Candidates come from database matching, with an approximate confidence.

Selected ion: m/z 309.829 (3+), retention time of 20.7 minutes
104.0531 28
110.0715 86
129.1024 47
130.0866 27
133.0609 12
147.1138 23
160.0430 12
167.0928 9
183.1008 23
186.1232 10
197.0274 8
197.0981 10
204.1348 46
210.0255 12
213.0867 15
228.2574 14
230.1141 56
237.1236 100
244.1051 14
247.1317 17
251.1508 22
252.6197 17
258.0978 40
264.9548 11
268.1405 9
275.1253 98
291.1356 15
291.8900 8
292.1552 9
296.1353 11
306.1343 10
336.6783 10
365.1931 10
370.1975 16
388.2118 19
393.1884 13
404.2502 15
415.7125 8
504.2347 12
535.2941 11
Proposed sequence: PTGHMSIGK - 0.99
Mods: none | Bond coverage: 8 of 8 | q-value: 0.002 | Neutral mass: 926.465 Da | Residues whose order the peaks leave open: none
Annotation:
104.0531 28 M immonium
110.0715 86 H immonium
129.1024 47 y1-H2O
130.0866 27 y1-NH3
133.0609 12 ?
147.1138 23 y1
160.0430 12 ?
167.0928 9 ?
183.1008 23 ?
186.1232 10 y2-H2O
197.0274 8 ?
197.0981 10 b4 2+
204.1348 46 y2
210.0255 12 ?
213.0867 15 ?
228.2574 14 ?
230.1141 56 ?
237.1236 100 ?
244.1051 14 ?
247.1317 17 ?
251.1508 22 ?
252.6197 17 ?
258.0978 40 ?
264.9548 11 ?
268.1405 9 ?
275.1253 98 ?
291.1356 15 ?
291.8900 8 ?
292.1552 9 ?
296.1353 11 int TGH
306.1343 10 b6 2+
336.6783 10 y6 2+
365.1931 10 y7 2+
370.1975 16 ?
388.2118 19 ?
393.1884 13 b4
404.2502 15 y4
415.7125 8 y8 2+
504.2347 12 ?
535.2941 11 y5

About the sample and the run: Sample origin: Temnothorax nylanderi. For digestion, trypsin was used. Note that the data were acquired on Q Exactive HF with HCD fragmentation.